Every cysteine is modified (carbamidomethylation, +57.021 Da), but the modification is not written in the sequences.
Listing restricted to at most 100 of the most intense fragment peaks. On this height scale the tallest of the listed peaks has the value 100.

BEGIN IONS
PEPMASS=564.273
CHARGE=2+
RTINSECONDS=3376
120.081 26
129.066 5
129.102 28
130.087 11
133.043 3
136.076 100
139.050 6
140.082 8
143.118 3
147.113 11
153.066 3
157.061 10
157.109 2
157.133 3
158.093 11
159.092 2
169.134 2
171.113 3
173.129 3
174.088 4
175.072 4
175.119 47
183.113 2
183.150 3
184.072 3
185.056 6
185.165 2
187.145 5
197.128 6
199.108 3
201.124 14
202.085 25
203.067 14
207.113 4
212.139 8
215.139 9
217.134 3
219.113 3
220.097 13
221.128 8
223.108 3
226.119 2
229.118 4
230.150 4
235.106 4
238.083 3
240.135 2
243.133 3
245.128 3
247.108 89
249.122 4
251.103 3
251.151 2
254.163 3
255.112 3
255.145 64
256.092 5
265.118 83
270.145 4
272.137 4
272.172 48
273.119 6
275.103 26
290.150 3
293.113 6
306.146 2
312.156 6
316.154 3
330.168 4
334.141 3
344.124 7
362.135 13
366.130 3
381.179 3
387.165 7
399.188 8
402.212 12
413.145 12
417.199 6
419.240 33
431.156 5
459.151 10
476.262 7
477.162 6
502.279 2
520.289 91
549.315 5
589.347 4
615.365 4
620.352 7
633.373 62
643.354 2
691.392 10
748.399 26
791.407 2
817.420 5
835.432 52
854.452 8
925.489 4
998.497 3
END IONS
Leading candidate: EYSDITFPR (confidence 0.99)
Explained intensity: 67%
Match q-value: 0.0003
Protein: Uncharacterized protein (TDE_0537, Q73QA6)
Protein positions: 282-290
Taxon: Treponema denticola
Annotated peaks:
mz,ion
120.081,imm. F
136.076,imm. Y
157.109,y1-18
158.093,y1-17
175.072,internal-SD-28
175.119,y1
185.056,internal-SD-18
187.145,internal-IT-28
197.128,internal-IT-18
201.124,internal-DI-28
203.067,internal-SD
215.139,internal-IT
217.134,internal-FP-28
221.128,internal-TF-28
223.108,internal-YS-28
229.118,internal-DI
245.128,internal-FP
249.122,internal-TF
251.103,internal-YS
254.163,y2-18
255.145,y2-17
265.118,a2
272.172,y2
275.103,b2-18
293.113,b2
312.156,internal-DIT-18
330.168,internal-DIT
362.135,b3-18
366.130,internal-YSD
402.212,y3-17
417.199,internal-SDIT
419.240,y3
477.162,b4-18
502.279,y4-18
520.289,y4
615.365,y5-18
633.373,y5
748.399,y6
817.420,y7-18
835.432,y7
998.497,y8

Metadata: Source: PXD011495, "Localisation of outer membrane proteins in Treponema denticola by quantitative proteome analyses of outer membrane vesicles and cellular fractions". Sample species: Treponema denticola ATCC 35405. Conditions of this sample: strain: ATCC 35405. The proteins underwent trypsin digestion. Instrument: Q Exactive; fragmentation: HCD.